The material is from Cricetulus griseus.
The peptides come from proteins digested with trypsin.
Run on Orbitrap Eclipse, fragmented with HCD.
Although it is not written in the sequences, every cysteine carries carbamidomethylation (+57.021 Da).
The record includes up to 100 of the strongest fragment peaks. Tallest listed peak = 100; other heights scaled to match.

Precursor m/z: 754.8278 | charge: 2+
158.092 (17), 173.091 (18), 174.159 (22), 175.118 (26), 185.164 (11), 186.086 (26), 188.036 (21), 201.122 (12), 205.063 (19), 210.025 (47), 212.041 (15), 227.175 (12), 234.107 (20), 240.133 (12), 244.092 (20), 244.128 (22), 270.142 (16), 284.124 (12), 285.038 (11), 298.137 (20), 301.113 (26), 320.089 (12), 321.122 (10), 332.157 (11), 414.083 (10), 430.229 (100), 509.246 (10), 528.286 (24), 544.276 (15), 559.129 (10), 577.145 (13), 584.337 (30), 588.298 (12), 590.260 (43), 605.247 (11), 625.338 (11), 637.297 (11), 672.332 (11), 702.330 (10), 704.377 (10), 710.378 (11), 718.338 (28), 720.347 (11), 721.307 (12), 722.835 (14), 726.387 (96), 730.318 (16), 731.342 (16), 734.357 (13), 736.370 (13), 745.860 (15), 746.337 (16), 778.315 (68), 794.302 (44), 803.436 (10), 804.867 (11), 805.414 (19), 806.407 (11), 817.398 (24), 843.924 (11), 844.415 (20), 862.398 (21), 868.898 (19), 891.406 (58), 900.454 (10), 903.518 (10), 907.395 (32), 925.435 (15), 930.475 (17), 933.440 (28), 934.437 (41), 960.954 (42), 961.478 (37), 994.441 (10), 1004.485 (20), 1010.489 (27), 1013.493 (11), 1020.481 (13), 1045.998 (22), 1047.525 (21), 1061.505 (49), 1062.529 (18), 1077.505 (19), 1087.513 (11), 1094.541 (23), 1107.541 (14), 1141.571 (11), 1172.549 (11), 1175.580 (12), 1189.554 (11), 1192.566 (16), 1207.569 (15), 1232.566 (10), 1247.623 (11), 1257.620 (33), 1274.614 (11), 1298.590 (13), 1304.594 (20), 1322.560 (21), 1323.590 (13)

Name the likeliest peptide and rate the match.
GM[Oxidation]DQGLLGMCPGEK
Estimated confidence: confident

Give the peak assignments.
y4 430.229
y5 +C 590.260
y6 +M 721.307
y7 +G 778.315
y8 +L 891.406
y9 +L 1004.485
y10 +G 1061.505
y11 +Q 1189.554
y12 +D 1304.594
b2 +GM[Oxidation] 205.063
b3 +D 320.089
b7 731.342
y11-NH3 1172.549
int PGE 284.124
int DQG 301.113